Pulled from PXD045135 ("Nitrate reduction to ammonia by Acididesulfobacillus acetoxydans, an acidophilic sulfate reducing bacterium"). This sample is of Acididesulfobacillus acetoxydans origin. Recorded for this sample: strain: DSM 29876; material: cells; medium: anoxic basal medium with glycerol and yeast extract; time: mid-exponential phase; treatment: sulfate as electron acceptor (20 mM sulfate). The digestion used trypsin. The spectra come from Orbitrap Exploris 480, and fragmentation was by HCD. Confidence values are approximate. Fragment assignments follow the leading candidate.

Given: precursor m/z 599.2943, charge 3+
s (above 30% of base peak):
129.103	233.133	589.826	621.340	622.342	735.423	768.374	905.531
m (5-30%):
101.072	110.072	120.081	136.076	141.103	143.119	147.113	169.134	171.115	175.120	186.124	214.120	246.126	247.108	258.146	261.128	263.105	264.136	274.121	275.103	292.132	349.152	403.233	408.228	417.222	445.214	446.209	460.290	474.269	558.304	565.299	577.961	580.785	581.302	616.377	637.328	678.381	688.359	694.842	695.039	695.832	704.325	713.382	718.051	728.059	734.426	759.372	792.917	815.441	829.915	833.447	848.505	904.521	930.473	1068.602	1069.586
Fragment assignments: 147.113 = y1+, 565.299 = y4+, 678.381 = y5+, 815.441 = y6+, 408.228 = y6++, 930.473 = y7+, 580.785 = y9++, 637.328 = y10++, 694.842 = y11++, 768.374 = y12++, 261.128 = b2+, 129.103 = y1-H2O+, 759.372 = y12-H2O++, 233.133 = a2+, 577.961 = p-CH4SO+++, 110.072 = immonium H, 120.081 = immonium F
Top hit: M(ox)IFDLTEDHIMMRK
Confidence: 0.99
Next best: none
PTMs: oxidation on M1 | Calculated mass: 1794.8467 Da | Explained intensity: 29% | Bonds covered: 9 of 13 | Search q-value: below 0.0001 | Protein's organism: Acididesulfobacillus acetoxydans | Order not shown by the fragments: M1-I2, T6-E7, M11-R13
Likely co-fragmented peptide: QYGLIFAGAQK, 2+, precursor 598.33. Ions: 292.132 = b2+, 349.152 = b3+, 403.233 = y4+, 474.269 = y5+, 621.340 = y6+, 734.426 = y7+